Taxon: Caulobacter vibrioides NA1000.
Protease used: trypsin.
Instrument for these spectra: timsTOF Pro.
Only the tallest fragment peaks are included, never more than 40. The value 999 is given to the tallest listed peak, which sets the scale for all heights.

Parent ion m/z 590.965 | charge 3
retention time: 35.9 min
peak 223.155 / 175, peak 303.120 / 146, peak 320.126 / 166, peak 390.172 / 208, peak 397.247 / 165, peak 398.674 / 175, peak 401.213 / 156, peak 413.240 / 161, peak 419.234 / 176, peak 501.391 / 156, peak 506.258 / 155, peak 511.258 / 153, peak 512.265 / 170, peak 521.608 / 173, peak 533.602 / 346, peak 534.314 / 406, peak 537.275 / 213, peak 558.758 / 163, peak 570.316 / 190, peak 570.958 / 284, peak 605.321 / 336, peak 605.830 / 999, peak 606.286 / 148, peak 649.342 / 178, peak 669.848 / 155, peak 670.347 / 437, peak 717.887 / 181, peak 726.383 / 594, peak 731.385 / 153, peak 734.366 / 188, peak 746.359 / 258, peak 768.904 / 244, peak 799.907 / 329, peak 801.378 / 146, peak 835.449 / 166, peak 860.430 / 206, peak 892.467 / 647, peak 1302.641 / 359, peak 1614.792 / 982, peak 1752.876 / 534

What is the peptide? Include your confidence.
ATM[Oxidation]IEGLFGSVDHHLK
Estimated probability: 99%

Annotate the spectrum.
320.126,b3
390.172,M[Oxidation]IE internal
413.240,IEGL internal
511.258,y9-18(2+)
533.602,y14(3+)
534.314,y4
605.321,y11(2+)
649.342,y5
669.848,y12(2+)
726.383,y13(2+)
731.385,y6-17
799.907,y14(2+)
835.449,y7
892.467,y8